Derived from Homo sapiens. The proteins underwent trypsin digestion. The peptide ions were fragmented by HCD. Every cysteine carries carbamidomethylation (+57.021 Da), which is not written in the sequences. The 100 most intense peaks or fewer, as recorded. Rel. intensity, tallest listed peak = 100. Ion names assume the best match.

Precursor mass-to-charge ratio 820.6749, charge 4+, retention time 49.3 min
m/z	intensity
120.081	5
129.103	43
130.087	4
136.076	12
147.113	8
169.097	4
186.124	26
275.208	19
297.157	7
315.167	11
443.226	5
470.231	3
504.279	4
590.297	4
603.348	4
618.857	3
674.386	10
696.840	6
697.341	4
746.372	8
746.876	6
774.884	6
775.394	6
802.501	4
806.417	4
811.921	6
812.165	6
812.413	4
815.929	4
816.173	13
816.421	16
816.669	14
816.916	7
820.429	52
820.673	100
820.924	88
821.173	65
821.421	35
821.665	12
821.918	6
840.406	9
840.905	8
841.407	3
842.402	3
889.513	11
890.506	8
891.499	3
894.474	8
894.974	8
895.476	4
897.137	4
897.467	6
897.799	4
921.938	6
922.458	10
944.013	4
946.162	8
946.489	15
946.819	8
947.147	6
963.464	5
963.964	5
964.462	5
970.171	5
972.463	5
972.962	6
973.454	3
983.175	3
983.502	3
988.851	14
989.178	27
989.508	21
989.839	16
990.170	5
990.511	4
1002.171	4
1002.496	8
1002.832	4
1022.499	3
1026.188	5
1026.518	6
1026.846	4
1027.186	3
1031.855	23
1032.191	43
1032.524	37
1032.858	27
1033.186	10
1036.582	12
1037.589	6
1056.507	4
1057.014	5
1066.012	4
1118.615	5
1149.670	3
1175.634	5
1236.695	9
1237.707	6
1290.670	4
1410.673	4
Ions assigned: 147.113 y(1) | 275.208 y(2) | 504.279 y(4) | 603.348 y(5) | 674.386 y(6) | 889.513 y(8) | 1036.582 y(9) | 1149.670 y(10) | 1236.695 y(11) | 618.857 y(11)^2 | 894.474 y(16)^2 | 944.013 y(17)^2 | 897.137 y(24)^3 | 946.162 y(25)^3 | 988.851 y(27)^3 | 1031.855 y(28)^3 | 186.124 b(2) | 315.167 b(3) | 443.226 b(5) | 590.297 b(6) | 696.840 b(13)^2 | 746.372 b(14)^2 | 774.884 b(15)^2 | 840.406 b(16)^2 | 921.938 b(17)^2 | 972.463 b(18)^2 | 1002.171 b(28)^3 | 129.103 y(1)-H2O | 130.087 y(1)-NH3 | 169.097 b(2)-NH3 | 297.157 b(3)-H2O | 963.464 b(18)-H2O^2 | 1056.507 b(20)-H2O^2 | 815.929 prec-H2O^4 | 816.173 prec-NH3^4 | 820.429 prec^4 | 120.081 Imm-F | 136.076 Imm-Y | 697.341 b(13)^2 isotope | 746.876 b(14)^2 isotope | 816.421 prec-NH3^4 isotope | 816.669 prec-NH3^4 2nd isotope | 816.916 prec-NH3^4 3rd isotope | 820.673 prec^4 isotope | 820.924 prec^4 2nd isotope | 821.173 prec^4 3rd isotope | 840.905 b(16)^2 isotope | 841.407 b(16)^2 2nd isotope | 894.974 y(16)^2 isotope | 895.476 y(16)^2 2nd isotope | 897.467 y(24)^3 isotope | 897.799 y(24)^3 2nd isotope | 946.489 y(25)^3 isotope | 946.819 y(25)^3 2nd isotope | 947.147 y(25)^3 3rd isotope | 963.964 b(18)-H2O^2 isotope | 964.462 b(18)-H2O^2 2nd isotope | 972.962 b(18)^2 isotope | 989.178 y(27)^3 isotope | 989.508 y(27)^3 2nd isotope | 989.839 y(27)^3 3rd isotope | 1002.496 b(28)^3 isotope | 1002.832 b(28)^3 2nd isotope | 1032.191 y(28)^3 isotope | 1032.524 y(28)^3 2nd isotope | 1032.858 y(28)^3 3rd isotope | 1037.589 y(9) isotope | 1057.014 b(20)-H2O^2 isotope | 1237.707 y(11) isotope
Assignment: GKEGAFMVRNSSQVGMYTVSLFSKAVNDKK at M+1
Match confidence: 0.90
Alternatives: none
Molecular formula: C143H232N40O44S2; Monoisotopic mass: 3277.6588 Da; Matched intensity: 84%; Backbone bonds with an ion: 19 of 29; Organism: Homo sapiens; Order not fixed by the main ion series: G1-K2, G4-A5, M7-Q13, S23-K24, N27-D28